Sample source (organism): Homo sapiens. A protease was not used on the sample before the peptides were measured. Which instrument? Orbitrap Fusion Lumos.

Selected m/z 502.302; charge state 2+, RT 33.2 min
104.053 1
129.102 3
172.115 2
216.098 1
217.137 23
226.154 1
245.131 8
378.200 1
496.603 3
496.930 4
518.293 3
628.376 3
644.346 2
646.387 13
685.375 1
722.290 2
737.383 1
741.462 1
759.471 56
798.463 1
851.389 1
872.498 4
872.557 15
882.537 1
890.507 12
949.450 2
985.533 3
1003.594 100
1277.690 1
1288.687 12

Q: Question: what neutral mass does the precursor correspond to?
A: It is 1002.589 Da, since (m/z − 1.00728) × 2 gives that value.

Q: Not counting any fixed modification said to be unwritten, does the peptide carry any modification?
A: None.

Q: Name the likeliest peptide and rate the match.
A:
1) MILKRTEL [near certain]

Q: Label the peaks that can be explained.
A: 104.053 [imm. M], 217.137 [a2], 245.131 [b2], 518.293 [y4], 628.376 [y5-18], 646.387 [y5], 741.462 [y6-18], 759.471 [y6], 872.498 [b7], 872.557 [y7], 1003.594 [precursor]

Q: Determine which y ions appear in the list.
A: y4, y5, y6 and y7.

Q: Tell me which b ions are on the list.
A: b2 and b7.